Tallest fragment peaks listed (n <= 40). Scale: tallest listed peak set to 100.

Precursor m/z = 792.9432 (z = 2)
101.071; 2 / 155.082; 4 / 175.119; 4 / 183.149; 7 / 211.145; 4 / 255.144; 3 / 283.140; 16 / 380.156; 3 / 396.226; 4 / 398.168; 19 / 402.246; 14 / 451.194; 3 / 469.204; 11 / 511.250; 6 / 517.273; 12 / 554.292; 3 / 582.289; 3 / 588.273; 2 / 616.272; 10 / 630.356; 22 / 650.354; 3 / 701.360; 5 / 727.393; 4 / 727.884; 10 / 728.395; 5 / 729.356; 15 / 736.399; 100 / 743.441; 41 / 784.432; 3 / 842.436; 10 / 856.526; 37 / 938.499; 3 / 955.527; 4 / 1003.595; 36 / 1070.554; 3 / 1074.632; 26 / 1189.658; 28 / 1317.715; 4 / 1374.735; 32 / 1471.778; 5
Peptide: IPGQDAFIILDNIR [confident]
Modifications: none; Precursor mass error: +3.0 ppm; Explained intensity: 96%; Cleavages seen: 12 of 13; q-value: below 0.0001; Organism: Cellulophaga lytica; Neutral mass: 1583.872 Da; Order not fixed by the main ion series: N12-I13
Marked peaks:
y13²⁺: 736.399
y6: 743.441
y7: 856.526
y8: 1003.595
y12: 1374.735
y10: 1189.658
y9: 1074.632
y5: 630.356
internal-PGQD: 398.168
internal-PGQ: 283.140
b7: 729.356
y3: 402.246
y4: 517.273
internal-PGQDA: 469.204
internal-PGQDAF: 616.272
y13-NH3²⁺: 727.884
b8: 842.436
a2: 183.149
b5: 511.250
a7: 701.360
y13: 1471.778
y11: 1317.715
b9: 955.527
b2: 211.145
y13-H2O²⁺: 727.393
y1: 175.119
b4: 396.226
internal-PG: 155.082
y11-H2O²⁺: 650.354
a6: 554.292
parent-NH3²⁺: 784.432
b6: 582.289
b9-NH3: 938.499
imm(Q): 101.071

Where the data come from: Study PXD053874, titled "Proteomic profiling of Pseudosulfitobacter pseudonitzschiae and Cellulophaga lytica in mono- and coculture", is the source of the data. Species listed for the study: Cellulophaga lytica and Pseudosulfitobacter pseudonitzschiae. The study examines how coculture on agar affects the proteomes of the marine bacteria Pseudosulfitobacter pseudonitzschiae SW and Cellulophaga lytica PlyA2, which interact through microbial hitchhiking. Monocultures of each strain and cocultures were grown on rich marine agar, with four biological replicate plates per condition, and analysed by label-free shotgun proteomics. Digestion of the proteins employed trypsin. Instrument used: Orbitrap Exploris 480. Fragmentation used: HCD.